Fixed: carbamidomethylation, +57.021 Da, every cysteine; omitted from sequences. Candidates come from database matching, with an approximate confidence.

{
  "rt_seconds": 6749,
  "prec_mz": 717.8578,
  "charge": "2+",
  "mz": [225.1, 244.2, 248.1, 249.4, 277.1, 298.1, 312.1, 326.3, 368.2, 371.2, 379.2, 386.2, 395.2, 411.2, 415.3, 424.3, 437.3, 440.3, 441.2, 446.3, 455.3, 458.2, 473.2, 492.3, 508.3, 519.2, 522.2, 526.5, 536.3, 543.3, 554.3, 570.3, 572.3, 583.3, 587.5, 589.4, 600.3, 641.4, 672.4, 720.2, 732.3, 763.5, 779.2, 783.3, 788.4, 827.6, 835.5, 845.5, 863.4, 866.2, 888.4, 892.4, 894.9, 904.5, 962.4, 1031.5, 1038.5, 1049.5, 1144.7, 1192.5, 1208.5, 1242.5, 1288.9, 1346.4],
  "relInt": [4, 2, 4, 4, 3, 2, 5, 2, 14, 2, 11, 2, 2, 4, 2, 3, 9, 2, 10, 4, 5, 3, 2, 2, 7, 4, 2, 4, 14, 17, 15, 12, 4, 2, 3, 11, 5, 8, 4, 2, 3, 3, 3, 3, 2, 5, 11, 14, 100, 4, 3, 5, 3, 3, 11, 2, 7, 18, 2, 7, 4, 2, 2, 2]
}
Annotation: 225.1 [b2-H2O] | 248.1 [y2] | 368.2 [b3-H2O] | 379.2 [y3] | 386.2 [b3] | 455.3 [b4-H2O] | 473.2 [b4] | 492.3 [y4] | 554.3 [b5-H2O] | 589.4 [y5] | 732.3 [b6] | 845.5 [y7-H2O] | 863.4 [y7] | 962.4 [y8] | 1031.5 [y9-H2O] | 1038.5 [b9-H2O] | 1049.5 [y9] | 1192.5 [y10]
Candidate peptides:
#1 ELE[+14.0157]SVCNPIMTK (prob. 0.85)
Molecular formula: C60H103N15O21S2 | Calculated mass: 1433.6894 Da | Precursor mass error: +8.1 ppm | Matched intensity: 54% | Cleavages seen: 9 of 11 | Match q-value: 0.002 | Stretches of unproven order: E1-L2, T11-K12

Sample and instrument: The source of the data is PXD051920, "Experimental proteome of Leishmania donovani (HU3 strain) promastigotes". In terms of species, the sample is from Leishmania donovani. Proteolysis was carried out with trypsin. Acquisition was done on LTQ Orbitrap Velos. Fragment masses are of low resolution, good to about 0.5 m/z.